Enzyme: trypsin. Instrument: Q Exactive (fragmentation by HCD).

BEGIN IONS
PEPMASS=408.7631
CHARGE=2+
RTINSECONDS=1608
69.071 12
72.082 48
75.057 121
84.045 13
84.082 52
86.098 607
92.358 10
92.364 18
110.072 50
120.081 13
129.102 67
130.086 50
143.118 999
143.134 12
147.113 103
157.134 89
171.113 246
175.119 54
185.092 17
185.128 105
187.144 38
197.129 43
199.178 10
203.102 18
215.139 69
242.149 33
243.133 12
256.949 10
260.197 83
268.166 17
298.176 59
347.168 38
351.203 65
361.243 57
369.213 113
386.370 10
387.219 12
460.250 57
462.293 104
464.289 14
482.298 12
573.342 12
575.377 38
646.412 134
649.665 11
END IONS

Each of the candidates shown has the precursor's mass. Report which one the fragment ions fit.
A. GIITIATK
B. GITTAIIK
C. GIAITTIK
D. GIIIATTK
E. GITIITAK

C. The matched b and y ions number 3 for A, 4 for B, 8 for C, 3 for D and 3 for E.

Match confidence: 99%
Fragment annotation:
84.08 → K-NH3 immonium
86.10 → L/I immonium
129.10 → y1-H2O
130.09 → y1-NH3
143.12 → a2
147.11 → y1
157.13 → int. IA-CO
171.11 → b2
185.09 → int. TT-H2O
185.13 → int. IA
187.14 → int. IT-CO
197.13 → int. IT-H2O
203.10 → int. TT
215.14 → int. IT
242.15 → b3
260.20 → y2
361.24 → y3
462.29 → y4
575.38 → y5
646.41 → y6